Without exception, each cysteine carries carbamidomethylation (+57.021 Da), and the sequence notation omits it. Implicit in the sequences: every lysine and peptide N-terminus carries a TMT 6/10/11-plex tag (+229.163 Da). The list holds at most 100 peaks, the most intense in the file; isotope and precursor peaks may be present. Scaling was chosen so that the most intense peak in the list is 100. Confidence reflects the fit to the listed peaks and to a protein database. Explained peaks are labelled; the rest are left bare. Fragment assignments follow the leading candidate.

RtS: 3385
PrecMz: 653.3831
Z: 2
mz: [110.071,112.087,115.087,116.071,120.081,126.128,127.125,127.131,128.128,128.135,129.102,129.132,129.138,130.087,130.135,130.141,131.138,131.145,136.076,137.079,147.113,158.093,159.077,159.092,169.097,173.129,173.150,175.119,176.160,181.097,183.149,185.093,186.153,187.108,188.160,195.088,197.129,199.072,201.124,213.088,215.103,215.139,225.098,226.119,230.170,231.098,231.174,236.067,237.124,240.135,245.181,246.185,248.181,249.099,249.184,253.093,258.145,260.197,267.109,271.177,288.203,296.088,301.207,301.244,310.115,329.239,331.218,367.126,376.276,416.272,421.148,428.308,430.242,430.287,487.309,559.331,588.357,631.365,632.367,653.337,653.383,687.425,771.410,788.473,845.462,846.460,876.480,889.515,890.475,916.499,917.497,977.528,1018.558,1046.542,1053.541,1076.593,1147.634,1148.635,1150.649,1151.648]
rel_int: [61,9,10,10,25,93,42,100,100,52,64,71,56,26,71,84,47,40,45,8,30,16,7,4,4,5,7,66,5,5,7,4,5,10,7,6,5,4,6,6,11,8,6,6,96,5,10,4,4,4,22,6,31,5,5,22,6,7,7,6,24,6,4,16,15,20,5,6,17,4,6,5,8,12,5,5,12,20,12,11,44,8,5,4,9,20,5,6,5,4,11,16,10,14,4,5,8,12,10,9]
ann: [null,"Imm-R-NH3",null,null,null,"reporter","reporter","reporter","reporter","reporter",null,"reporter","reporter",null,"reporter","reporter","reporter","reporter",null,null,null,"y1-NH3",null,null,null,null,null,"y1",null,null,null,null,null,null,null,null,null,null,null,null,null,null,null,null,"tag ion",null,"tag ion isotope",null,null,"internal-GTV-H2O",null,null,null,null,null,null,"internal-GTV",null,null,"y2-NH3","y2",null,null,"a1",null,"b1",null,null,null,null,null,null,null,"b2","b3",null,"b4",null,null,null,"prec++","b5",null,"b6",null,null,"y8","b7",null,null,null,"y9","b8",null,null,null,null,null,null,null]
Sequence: VTGTVTTELR - 0.99
Mods: only the fixed ones
Elemental formula: C53[13C]4H101N14[15N]O19
Mass error: +1.1 ppm
Cleavages seen: 9 of 9
Precursor neutral mass: 1304.752 Da

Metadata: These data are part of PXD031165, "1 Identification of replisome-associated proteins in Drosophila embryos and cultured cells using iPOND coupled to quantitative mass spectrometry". Sample origin: Drosophila melanogaster. Proteolysis was carried out with trypsin. These are HCD spectra.